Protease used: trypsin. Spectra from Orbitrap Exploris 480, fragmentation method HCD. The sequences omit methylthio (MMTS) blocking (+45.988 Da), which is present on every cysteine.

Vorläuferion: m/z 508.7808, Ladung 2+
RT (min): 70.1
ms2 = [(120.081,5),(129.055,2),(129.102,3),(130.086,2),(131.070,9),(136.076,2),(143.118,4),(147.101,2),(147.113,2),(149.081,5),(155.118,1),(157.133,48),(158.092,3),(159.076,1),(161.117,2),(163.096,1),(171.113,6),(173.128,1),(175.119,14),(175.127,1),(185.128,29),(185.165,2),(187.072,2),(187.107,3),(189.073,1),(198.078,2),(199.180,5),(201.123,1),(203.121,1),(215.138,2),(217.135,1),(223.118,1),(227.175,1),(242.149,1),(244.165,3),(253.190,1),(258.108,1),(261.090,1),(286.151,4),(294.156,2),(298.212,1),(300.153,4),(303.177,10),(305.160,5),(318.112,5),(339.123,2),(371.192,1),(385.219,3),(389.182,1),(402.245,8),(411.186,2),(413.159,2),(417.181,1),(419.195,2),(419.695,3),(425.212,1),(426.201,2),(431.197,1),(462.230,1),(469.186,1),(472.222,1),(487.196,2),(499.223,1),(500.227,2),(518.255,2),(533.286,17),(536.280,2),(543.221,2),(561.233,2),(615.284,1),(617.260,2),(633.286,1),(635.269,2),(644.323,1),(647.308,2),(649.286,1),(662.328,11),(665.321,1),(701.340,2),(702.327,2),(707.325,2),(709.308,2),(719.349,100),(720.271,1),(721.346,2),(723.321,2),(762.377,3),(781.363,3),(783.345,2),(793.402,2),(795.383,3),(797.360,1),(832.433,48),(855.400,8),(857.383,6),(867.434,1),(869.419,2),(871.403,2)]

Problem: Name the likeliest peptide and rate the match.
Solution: ALIGEMVGAR - almost certain

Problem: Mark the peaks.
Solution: 143.118 int. IG-CO; 157.133 a(2); 158.092 y(1)-NH3; 159.076 int. GE-CO; 171.113 int. IG; 175.119 y(1); 185.128 b(2); 187.072 int. GE; 199.180 int. LI-CO; 227.175 int. LI; 261.090 int. EM; 286.151 y(3)-NH3; 298.212 b(3); 300.153 int. IGE; 303.177 y(3); 318.112 int. GEM; 385.219 y(4)-NH3; 402.245 y(4); 417.181 int. GEMV; 431.197 int. IGEM; 533.286 y(5); 644.323 y(6)-H2O; 662.328 y(6); 701.340 y(7)-H2O; 702.327 y(7)-NH3; 719.349 y(7); 832.433 y(8)

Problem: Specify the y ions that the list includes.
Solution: y1, y3, y4, y5, y6, y7 and y8.